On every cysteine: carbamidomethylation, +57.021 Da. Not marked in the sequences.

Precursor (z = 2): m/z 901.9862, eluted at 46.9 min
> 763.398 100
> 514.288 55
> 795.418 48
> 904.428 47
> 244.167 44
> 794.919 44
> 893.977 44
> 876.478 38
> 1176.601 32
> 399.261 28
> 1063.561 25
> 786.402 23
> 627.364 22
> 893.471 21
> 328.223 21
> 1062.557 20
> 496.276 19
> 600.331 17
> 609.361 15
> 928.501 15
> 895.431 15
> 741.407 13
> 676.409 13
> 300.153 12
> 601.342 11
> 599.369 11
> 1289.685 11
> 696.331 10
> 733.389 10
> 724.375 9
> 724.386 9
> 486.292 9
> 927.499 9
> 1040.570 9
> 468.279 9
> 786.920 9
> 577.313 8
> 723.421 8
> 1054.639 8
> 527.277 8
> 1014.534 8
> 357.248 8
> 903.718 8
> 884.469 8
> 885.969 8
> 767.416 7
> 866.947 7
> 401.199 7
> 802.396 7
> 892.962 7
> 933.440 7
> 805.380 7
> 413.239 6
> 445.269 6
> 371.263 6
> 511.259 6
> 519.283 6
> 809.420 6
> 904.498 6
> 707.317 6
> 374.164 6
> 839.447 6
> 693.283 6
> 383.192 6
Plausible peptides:
1) TILADLNWLYNELPK (prob. 0.99)
Theoretical neutral mass: 1801.9614 Da; Matched intensity: 69%; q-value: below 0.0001; Neutral mass: 1801.958 Da; Order not shown by the fragments: T1-I2, P14-K15
Explained peaks:
| m/z | ion |
|---|---|
| 244.17 | y2 |
| 300.15 | int(LAD) |
| 328.22 | b3 |
| 357.25 | y3 |
| 371.26 | a4 |
| 399.26 | b4 |
| 413.24 | int(ILAD) |
| 468.28 | y4-H2O |
| 486.29 | y4 |
| 496.28 | b5-H2O |
| 514.29 | b5 |
| 600.33 | y5 |
| 609.36 | b6-H2O |
| 627.36 | b6 |
| 724.39 | b7-NH3 |
| 741.41 | b7 |
| 763.40 | y6 |
| 786.40 | y13-NH3(2+) |
| 794.92 | y13(2+) |
| 795.42 | y13(2+)+i |
| 876.48 | y7 |
| 893.47 | precursor-NH3(2+) |
| 893.98 | precursor-NH3(2+)+i |
| 927.50 | b8 |
| 1040.57 | b9 |
| 1062.56 | y8 |
| 1063.56 | y8+i |
| 1176.60 | y9 |
| 1289.69 | y10 |

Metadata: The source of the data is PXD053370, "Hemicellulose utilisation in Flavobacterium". The sample material stems from Flavobacterium sp. F52. The sample: strain: DSM2064 (UW101); material: whole cells; medium: minimal A medium with glucose. Peptides were generated by digestion with trypsin. Spectrometer: Orbitrap Fusion.